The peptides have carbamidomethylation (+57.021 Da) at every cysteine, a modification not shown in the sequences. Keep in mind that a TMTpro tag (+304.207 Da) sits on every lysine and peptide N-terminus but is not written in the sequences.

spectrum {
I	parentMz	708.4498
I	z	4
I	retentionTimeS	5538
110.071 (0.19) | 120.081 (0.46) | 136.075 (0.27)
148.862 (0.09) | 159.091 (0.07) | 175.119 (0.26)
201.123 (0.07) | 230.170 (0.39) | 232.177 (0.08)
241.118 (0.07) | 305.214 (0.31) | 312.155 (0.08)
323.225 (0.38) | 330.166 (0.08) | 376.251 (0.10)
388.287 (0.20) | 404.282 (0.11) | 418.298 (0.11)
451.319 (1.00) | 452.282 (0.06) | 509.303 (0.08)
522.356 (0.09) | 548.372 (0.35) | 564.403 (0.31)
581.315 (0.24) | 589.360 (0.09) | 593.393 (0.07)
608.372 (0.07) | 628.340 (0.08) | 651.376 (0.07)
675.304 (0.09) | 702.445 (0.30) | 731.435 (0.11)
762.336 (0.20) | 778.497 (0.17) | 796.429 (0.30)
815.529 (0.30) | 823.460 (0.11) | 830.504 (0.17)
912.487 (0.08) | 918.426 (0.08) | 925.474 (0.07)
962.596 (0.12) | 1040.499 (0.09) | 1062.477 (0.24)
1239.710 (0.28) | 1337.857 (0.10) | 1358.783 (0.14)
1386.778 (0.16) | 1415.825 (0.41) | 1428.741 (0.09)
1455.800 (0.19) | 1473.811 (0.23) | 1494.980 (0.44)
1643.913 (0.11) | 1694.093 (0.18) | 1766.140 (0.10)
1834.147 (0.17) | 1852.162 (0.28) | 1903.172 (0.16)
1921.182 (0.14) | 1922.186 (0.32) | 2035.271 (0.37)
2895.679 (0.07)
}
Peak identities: 305.214 [tag ion]; 451.319 [y1]; 564.403 [y2]; 778.497 [y4]; 1494.980 [b5]; 1766.140 [b8]; 1922.186 [b10-H2O]; 2035.271 [b11-H2O]
Best candidate: KKPLDVTASSLVDLK, 0.90
PTMs: only the fixed ones; Mass error: +0.5 ppm; Intensity explained: 25%; Bond coverage: 5 of 14; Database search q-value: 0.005; From protein: Coiled-coil domain-containing protein 174 (Ccdc174, Q3U155); Protein positions: 5-19; Organism: Mus musculus; Precursor neutral mass: 2829.770 Da; Residues the ladder does not order: K1-D5, V6-A8, S9-L11, V12-D13

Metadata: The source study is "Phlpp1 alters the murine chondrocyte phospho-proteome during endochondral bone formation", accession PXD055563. Species: Mus musculus. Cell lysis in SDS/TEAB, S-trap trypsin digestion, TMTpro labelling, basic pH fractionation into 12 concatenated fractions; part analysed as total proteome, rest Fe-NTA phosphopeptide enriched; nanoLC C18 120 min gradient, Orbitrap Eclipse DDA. Experimental condition: material: chondrocytes; extract: total protein (unenriched); fraction: 09. Enzyme: trypsin.